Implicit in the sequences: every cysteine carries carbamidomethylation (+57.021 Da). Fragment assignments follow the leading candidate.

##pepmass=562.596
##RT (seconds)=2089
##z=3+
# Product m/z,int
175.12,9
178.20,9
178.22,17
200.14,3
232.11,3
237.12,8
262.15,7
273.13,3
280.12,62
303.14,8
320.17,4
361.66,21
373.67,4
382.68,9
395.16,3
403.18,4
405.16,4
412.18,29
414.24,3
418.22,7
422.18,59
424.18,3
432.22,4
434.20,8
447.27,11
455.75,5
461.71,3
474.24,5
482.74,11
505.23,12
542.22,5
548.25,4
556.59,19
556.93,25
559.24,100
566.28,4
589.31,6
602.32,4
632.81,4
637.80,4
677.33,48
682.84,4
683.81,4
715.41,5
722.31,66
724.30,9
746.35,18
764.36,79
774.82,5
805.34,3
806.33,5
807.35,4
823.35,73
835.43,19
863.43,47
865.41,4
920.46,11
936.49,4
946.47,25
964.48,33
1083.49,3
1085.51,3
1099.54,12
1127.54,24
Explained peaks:
175.12 → y(1)
262.15 → y(2)
280.12 → y(4)++
303.14 → b(2)-NH3
320.17 → b(2)
361.66 → y(5)++
373.67 → b(6)-H2O++
382.68 → b(6)++
403.18 → int. DSVT
405.16 → y(3)-NH3
412.18 → y(6)++
422.18 → y(3)
432.22 → b(7)++
461.71 → y(7)++
482.74 → b(8)++
505.23 → y(8)++
542.22 → y(4)-NH3
556.59 → precursor-H2O+++
556.93 → precursor-NH3+++
559.24 → y(4)
632.81 → b(10)++
677.33 → b(5)
683.81 → y(11)++
722.31 → y(5)
746.35 → b(6)-H2O
764.36 → b(6)
805.34 → y(6)-H2O
806.33 → y(6)-NH3
823.35 → y(6)
835.43 → a(7)
863.43 → b(7)
936.49 → a(8)
946.47 → b(8)-H2O
964.48 → b(8)
1099.54 → a(9)
1127.54 → b(9)
Possible identities: {"YRLEDSVTYHCSR": "99%"}
Chemical formula: C71H108N22O24S
Calculated monoisotopic mass: 1684.7628 Da
Share of listed intensity explained: 85%
Precursor neutral mass: 1684.766 Da
Residues whose order the peaks leave open: Y1-R2, L3-D5

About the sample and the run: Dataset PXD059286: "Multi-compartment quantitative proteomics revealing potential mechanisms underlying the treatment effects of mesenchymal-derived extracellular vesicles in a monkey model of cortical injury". Sample source (organism): Macaca mulatta. Sample conditions: material: depleted plasma; health: cortical injury of primary motor cortex; time: 14 days after injury (before second infusion). Digestion: trypsin. Note that the data were acquired on Orbitrap Fusion Lumos with HCD fragmentation.